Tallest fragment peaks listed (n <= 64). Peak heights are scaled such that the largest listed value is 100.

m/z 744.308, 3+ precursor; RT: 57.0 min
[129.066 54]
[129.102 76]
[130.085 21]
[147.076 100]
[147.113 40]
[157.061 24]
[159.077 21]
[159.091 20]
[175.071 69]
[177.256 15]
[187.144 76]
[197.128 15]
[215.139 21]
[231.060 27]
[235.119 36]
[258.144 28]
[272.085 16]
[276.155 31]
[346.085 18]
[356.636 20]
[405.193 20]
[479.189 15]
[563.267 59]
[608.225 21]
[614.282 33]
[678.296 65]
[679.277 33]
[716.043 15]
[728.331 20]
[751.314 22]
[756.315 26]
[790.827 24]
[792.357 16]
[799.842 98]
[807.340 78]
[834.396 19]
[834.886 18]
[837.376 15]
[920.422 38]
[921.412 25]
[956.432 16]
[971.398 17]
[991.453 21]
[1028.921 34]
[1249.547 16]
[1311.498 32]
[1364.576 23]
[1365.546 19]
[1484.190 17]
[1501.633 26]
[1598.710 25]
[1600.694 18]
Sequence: SSDDDLPHDEEALEDSAEEK [firm, 99%]
Monoisotopic mass: 2229.9033 Da | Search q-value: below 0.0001 | Protein: Caveolae-associated protein 2 (CAVIN2, O95810) | Protein positions: 203-222 | Taxon: Homo sapiens | Neutral mass: 2229.902 Da | Peptide ends: one end was not made by the enzyme
Fragment annotation:
| m/z | ion |
|---|---|
| 147.11 | y1+ +K |
| 276.16 | y2+ +E |
| 405.19 | y3+ +E |
| 563.27 | y5+ +SA |
| 678.30 | y6+ +D |
| 807.34 | y7+ +E |
| 920.42 | y8+ +L |
| 991.45 | y9+ +A |
| 1249.55 | y11+ +EE |
| 1364.58 | y12+ +D |
| 1501.63 | y13+ +H |
| 751.31 | y13++ |
| 1598.71 | y14+ +P |
| 799.84 | y14++ |
| 971.40 | y17++ +DDL |
| 1028.92 | y18++ +D |
| 175.07 | b2+ +SS |
| 1311.50 | b12+ |
| 129.10 | y1-H2O+ |
| 130.09 | y1-NH3+ |
| 258.14 | y2-H2O+ |
| 790.83 | y14-H2O++ |
| 157.06 | b2-H2O+ |
| 272.09 | b3-H2O+ |
| 147.08 | a2+ |
| 159.08 | internal-SA |
| 231.06 | internal-DD |
| 235.12 | internal-PH |
| 346.09 | internal-DDD |
| 479.19 | internal-PHDE |

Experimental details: Derived from Homo sapiens. Sample conditions: material: L-PRF conditioned medium; extract: conditioned medium, 3 kDa ultrafiltration. The digest was prepared with trypsin. Fragmentation: HCD; instrument: LTQ Orbitrap Elite.